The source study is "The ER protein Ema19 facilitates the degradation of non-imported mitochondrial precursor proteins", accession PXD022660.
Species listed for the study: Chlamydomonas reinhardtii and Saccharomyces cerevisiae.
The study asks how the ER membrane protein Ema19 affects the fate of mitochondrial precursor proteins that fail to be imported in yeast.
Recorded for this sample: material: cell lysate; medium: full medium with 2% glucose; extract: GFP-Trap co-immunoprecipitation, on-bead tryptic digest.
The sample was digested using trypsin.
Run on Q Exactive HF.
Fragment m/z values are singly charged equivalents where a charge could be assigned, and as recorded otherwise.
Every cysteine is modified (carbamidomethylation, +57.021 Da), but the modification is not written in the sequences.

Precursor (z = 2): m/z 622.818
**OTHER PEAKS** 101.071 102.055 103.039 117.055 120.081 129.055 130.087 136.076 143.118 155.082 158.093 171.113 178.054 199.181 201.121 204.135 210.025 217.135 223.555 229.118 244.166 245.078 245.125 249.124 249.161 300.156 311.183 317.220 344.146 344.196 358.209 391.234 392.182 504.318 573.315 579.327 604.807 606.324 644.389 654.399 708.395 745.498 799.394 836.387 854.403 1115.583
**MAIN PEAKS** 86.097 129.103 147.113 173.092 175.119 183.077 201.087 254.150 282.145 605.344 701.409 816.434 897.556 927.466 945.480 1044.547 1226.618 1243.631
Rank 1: EAVEDGPRPFK, 99%
Modified residues: none
Molecular formula: C55H85N15O18
Share of listed intensity explained: 61%
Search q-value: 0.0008
Source protein: Large ribosomal subunit protein uL18 (RPL5, P26321)
Location: 133-143
Observed mass: 1243.621 Da
Order not shown by the fragments: P7-R8, P9-F10
Peaks accounted for:
  102.055 a1
  120.081 imm F
  129.103 y1-H2O
  130.087 y1-NH3
  143.118 int AV-CO
  147.113 y1
  155.082 int GP
  171.113 int AV
  173.092 a2
  183.077 b2-H2O
  201.087 b2
  229.118 int VE
  245.078 int ED
  282.145 b3-H2O
  300.156 b3
  311.183 int GPR
  344.146 int VED
  391.234 y3
  644.389 y5
  701.409 y6
  816.434 y7
  836.387 b8-H2O
  854.403 b8
  927.466 y8-H2O
  945.480 y8
  1044.547 y9
  1115.583 y10